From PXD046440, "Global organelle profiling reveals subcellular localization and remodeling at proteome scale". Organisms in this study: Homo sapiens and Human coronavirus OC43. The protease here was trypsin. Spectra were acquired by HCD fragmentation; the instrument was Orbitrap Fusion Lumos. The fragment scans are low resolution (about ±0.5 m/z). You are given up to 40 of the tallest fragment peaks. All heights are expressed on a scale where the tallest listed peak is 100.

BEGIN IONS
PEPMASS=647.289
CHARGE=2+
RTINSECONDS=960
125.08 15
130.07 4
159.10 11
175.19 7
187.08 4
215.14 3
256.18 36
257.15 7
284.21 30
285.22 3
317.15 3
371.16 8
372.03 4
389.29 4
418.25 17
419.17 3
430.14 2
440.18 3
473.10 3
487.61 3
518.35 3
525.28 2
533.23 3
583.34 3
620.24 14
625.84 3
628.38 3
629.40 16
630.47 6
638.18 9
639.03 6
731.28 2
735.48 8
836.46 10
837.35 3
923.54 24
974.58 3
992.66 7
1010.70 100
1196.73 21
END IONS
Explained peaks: {"175.19": "y1", "418.25": "y4", "533.23": "y5", "620.24": "y6", "735.48": "y7", "836.46": "y8", "923.54": "y9", "1010.70": "y10", "1196.73": "y11", "284.21": "b2", "371.16": "b3", "440.18": "b4-H2O", "256.18": "a2", "430.14": "a4", "638.18": "parent-H2O(2+)", "159.10": "imm W", "419.17": "y4 iso1", "837.35": "y8 iso1"}
Top candidate: PWSSTDSDGSVR (99%)
Mods: none; Chemical formula: C53H80N16O22; Backbone bonds with an ion: 9 of 11; Protein match: R3H domain-containing protein 2 (R3HDM2, Q9Y2K5); Protein positions: 327-338; Neutral mass: 1292.563 Da